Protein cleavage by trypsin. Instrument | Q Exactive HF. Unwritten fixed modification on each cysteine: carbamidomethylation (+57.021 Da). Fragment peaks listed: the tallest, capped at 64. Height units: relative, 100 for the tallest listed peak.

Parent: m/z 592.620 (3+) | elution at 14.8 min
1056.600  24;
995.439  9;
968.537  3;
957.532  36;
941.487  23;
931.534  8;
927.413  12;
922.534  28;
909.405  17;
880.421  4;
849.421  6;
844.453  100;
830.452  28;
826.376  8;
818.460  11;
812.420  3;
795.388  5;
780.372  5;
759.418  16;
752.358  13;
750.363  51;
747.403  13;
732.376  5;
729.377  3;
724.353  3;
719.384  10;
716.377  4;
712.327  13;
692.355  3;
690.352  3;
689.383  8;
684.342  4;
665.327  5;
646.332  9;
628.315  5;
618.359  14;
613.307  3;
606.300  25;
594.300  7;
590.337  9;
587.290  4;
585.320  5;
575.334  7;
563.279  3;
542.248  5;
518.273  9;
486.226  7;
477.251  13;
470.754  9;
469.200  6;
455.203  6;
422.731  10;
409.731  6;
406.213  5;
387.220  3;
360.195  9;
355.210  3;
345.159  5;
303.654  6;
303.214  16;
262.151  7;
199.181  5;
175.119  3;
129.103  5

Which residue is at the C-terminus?
K, that is, lysine.

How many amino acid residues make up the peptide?
The peptide has 15 residues.

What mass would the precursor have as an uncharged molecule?
The calculation (m/z − 1.00728) × 3 returns 1774.838 Da.

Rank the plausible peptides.
- KENNPENTVCLACVK	0.99

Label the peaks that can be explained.
y(6) (750.36), b(8)-H2O (909.41), y(4) (477.25), b(6) (712.33), b(8) (927.41), y(5) (590.34), b(7) (826.38), b(4) (486.23), b(4)-NH3 (469.20), y(7) (849.42), b(8)-H2O++ (455.20), y(3) (406.21), internal CLA (345.16), y(1)-H2O (129.10)
Likely interfering peptide: KDPQHIVLPESLDKR [z=3] - y(1) (175.12), y(2) (303.21), b(5) (606.30), y(5) (618.36), b(6) (719.38), y(6) (747.40), y(7) (844.45), b(8) (931.53), y(8) (957.53), y(9) (1056.60)